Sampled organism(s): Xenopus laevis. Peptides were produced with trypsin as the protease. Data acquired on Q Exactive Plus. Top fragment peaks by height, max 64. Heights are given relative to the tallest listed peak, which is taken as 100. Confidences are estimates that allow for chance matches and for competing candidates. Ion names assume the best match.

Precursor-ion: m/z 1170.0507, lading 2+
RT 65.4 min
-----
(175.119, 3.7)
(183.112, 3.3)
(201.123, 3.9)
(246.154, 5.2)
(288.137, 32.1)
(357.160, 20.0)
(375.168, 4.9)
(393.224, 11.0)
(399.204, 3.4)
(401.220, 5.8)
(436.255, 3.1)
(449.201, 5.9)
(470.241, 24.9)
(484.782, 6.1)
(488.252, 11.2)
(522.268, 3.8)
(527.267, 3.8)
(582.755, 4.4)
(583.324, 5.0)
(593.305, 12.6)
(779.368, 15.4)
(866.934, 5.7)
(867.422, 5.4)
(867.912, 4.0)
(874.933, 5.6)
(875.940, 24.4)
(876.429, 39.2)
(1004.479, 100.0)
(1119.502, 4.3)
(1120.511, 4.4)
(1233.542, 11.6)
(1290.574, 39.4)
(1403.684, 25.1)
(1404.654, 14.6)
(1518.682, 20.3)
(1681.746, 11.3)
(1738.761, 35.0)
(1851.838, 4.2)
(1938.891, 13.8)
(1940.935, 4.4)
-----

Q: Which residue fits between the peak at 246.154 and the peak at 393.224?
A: Peak-to-peak difference 147.070; matches phenylalanine (F), residue mass 147.068.

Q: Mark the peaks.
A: y1 (175.119); IS-H2O internal (183.112); IS internal (201.123); y2 (246.154); b3 (288.137); y3 (393.224); b4 (401.220); LGYD internal (449.201); b5-H2O (470.241); b5 (488.252); y4 (522.268); b6-H2O (583.324); y5 (593.305); y7 (779.368); y9 (1004.479); y10 (1119.502); y10 isotope (1120.511); y11 (1233.542); y12 (1290.574); y14 (1518.682); y15 (1681.746); y16 (1738.761); y17 (1851.838); y18 (1938.891)

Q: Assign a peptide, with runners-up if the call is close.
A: ACLISLGYDIGNDPQGEAEFAR
Confidence in the match: 0.99

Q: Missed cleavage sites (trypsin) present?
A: No.

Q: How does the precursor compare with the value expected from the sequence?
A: m/z calculated: 1170.0523. Resulting error: -1.3 ppm.

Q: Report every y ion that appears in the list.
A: y1, y2, y3, y4, y5, y7, y9, y10, y11, y12, y14, y15, y16, y17 and y18.